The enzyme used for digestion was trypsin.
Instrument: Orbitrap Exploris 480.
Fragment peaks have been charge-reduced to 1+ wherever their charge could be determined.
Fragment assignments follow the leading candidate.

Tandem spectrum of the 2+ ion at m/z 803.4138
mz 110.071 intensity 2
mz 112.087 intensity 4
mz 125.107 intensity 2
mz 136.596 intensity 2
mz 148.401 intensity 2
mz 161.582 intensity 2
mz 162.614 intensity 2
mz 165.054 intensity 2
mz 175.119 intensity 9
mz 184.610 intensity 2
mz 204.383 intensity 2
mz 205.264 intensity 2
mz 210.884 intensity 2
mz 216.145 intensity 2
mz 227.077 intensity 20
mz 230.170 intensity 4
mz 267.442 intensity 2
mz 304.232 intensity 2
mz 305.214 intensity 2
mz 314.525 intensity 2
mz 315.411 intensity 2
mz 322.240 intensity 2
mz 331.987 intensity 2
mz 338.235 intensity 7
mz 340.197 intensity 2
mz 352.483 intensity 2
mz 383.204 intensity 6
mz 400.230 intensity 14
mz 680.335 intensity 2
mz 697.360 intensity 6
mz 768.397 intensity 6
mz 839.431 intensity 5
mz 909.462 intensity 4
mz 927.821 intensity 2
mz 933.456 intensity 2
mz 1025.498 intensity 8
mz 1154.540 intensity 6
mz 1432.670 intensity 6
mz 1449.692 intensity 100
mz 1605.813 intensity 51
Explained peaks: y1 at 175.119, y3 at 400.230, y6 at 697.360, y7 at 768.397, y8 at 839.431, y10 at 1025.498, y11 at 1154.540, b6 at 909.462, y3-NH3 at 383.204, y6-NH3 at 680.335, p at 1605.813, immonium R-NH3 at 112.087, intact tag at 305.214
Putative IDs: {"(+304.21)-FEGEAAPAEPQR": "99%"}
Calculated monoisotopic mass: 1604.8119 Da
Error: +0.7 ppm
Share of listed intensity explained: 41%
Bonds covered: 7 of 11
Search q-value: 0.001